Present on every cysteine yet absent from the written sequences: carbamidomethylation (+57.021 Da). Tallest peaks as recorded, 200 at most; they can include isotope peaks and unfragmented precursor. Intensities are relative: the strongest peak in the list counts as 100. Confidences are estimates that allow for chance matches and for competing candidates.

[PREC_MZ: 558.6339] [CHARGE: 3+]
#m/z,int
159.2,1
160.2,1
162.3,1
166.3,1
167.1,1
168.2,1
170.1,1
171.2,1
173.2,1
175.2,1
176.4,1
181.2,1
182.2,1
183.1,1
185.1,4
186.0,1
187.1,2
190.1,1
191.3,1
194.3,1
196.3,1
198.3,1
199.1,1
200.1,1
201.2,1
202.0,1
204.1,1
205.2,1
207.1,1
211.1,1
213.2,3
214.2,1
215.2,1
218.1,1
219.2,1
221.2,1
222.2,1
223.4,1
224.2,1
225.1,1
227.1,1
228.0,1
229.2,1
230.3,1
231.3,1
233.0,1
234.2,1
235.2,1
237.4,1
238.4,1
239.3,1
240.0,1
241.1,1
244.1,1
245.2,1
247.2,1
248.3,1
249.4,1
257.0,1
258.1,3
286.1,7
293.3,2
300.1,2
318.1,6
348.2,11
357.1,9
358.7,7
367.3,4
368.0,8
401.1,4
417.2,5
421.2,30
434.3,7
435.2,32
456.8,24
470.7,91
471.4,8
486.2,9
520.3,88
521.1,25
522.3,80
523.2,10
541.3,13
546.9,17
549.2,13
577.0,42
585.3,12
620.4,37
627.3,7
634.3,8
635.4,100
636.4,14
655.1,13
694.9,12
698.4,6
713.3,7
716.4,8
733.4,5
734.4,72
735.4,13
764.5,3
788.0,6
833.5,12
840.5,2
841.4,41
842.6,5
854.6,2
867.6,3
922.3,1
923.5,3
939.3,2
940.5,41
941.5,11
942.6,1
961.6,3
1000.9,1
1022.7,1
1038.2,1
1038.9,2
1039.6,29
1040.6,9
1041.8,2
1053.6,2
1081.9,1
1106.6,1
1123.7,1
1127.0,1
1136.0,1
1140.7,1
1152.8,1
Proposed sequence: VWDLAQQVVLSSYR(+10) (0.99)
Elemental formula: C70[13C]6H118N16[15N]4O22 | Monoisotopic mass: 1672.8812 Da | Mass error: -0.8 ppm | Explained intensity: 80% | Bonds covered: 12 of 13 | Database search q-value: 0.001 | From protein: Methylosome protein WDR77 (WDR77, Q9BQA1) | Protein's organism: Homo sapiens | Observed mass: 1672.880 Da
Assignments: y1 = 185.1, a2 = 258.1, b2 = 286.1, y5^2 = 318.1, y2 = 348.2, b6^2 = 357.1, b3 = 401.1, b7^2 = 421.2, y3 = 435.2, b8^2 = 470.7, a4 = 486.2, b9^2 = 520.3, y4 = 522.3, y4 M+1 = 523.2, b10^2 = 577.0, b5 = 585.3, b11^2 = 620.4, y5 = 635.4, y5 M+1 = 636.4, b12-18^2 = 655.1, y12^2 = 694.9, b6 = 713.3, y6-18 = 716.4, y6 = 734.4, y6 M+1 = 735.4, y13^2 = 788.0, y7 = 833.5, b7 = 841.4, b7 M+1 = 842.6, b8-17 = 923.5, b8 = 940.5, b8 M+1 = 941.5, y8 = 961.6, b9 = 1039.6, b9 M+1 = 1040.6

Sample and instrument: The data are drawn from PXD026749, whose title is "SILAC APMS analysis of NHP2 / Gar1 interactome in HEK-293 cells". The sample derives from Homo sapiens. Sample details: strain: HEK293 Flp-In T-REx; material: GFP-Trap immunoprecipitate from whole-cell extract; treatment: doxycycline induction of GFP-tagged bait; time: 3 h induction; extract: SDS-PAGE gel slices, in-gel trypsin digest; mixed silac conditions: parental control cells (light), GFP-NHP2 (medium), GFP-GAR1 (heavy). Proteins were cut into peptides with trypsin. Which instrument? LTQ Orbitrap Elite. Fragment m/z values are accurate only to about 0.5.